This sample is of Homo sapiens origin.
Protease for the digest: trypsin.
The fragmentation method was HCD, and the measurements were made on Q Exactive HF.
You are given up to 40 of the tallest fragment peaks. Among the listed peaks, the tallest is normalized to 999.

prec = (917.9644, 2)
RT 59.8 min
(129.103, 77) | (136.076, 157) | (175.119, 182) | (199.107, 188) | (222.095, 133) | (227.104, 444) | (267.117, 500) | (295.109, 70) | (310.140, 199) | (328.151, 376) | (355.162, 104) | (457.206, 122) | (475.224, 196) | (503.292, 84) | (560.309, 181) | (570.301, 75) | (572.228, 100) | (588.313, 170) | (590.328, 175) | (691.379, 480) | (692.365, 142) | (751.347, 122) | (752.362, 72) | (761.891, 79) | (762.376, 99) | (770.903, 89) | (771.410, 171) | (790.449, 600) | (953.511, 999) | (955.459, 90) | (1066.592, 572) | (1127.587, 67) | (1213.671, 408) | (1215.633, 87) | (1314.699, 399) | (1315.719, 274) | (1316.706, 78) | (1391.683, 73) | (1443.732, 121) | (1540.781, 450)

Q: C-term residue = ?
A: Arginine [R].

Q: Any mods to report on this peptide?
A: Modifications to report: none.

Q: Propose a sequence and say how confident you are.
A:
- MYPETFLYVTSSAGIR (0.99)

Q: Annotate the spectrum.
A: y1 at 175.119, y5 at 503.292, y6 at 590.328, y7 at 691.379, y8 at 790.449, y9 at 953.511, y10 at 1066.592, y11 at 1213.671, y12 at 1314.699, y13 at 1443.732, y14 at 1540.781, y14^2 at 770.903, b2 at 295.109, y14-H2O^2 at 761.891, y14-NH3^2 at 762.376, a2 at 267.117, int PE-CO at 199.107, int PE at 227.104, int PET-H2O at 310.140, int PET at 328.151, Imm-Y at 136.076

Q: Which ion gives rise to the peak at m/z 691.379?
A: At m/z 691.379: y7, corresponding to the last 7 residues (TSSAGIR), charge 1+.